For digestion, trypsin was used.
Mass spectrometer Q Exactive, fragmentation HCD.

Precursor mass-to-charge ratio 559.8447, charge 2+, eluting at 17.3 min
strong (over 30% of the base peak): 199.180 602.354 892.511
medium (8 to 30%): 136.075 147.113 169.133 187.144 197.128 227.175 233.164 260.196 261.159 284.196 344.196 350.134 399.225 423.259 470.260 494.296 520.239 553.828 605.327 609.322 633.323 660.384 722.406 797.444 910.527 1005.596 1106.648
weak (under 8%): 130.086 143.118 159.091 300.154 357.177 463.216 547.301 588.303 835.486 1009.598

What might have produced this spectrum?
ILGLLDAYLK [99%]

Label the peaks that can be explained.
130.086	y1-17
136.075	imm. Y
147.113	y1
199.180	a2
227.175	b2
260.196	y2
284.196	b3
300.154	internal LDA
350.134	internal DAY
399.225	internal GLLD
423.259	y3
463.216	internal LDAY
494.296	y4
609.322	y5
722.406	y6
835.486	y7
892.511	y8
1005.596	y9
Probably co-isolated: FLTLPPVLHLQLMR, charge 3, m/z 560.00; its peaks: b2 261.159, y4 547.301, y5 660.384, y6 797.444, y7 910.527, y8 1009.598, y9 1106.648